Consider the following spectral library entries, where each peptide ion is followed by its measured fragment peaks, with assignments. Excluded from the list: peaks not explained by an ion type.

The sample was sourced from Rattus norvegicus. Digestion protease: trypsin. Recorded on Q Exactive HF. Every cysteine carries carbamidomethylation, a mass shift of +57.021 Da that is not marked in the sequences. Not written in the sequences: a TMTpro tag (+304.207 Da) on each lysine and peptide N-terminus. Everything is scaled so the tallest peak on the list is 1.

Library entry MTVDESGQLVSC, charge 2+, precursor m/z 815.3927
1364.71/0.055 (b10)
1265.64/0.366 (b9)
1237.64/0.053 (a9)
1152.55/0.882 (b8)
1134.54/0.149 (b8-18)
1124.56/0.190 (a8)
1024.49/0.353 (b7)
1006.48/0.240 (b7-18)
967.47/0.441 (b6)
949.46/0.214 (b6-18)
939.48/0.030 (a6)
880.44/1.000 (b5)
862.43/0.039 (b5-18)
852.44/0.066 (a5)
751.40/0.879 (b4)
636.37/0.614 (b3)
618.36/0.062 (b3-18)
608.38/0.045 (a3)
537.30/0.239 (b2)
519.29/0.030 (b2-18)
436.25/0.184 (b1)
365.15/0.055 (y3)
347.14/0.028 (y3-18)
332.11/0.035 (internal DES)
316.15/0.023 (internal TVD)
314.10/0.059 (internal DES-18)
305.21/0.061 (tag ion)
299.17/0.029 (internal GQL)
273.12/0.171 (internal SGQ)
266.08/0.681 (y2)
248.07/0.059 (y2-18)
245.08/0.166 (internal DE)
217.08/0.028 (internal ES)
213.16/0.025 (internal LV)
199.07/0.029 (internal ES-18)
187.11/0.039 (internal VS)
186.09/0.124 (internal GQ)
185.16/0.044 (internal LV-28)
179.05/0.547 (y1)
145.06/0.106 (internal SG)
P(correct): 0.99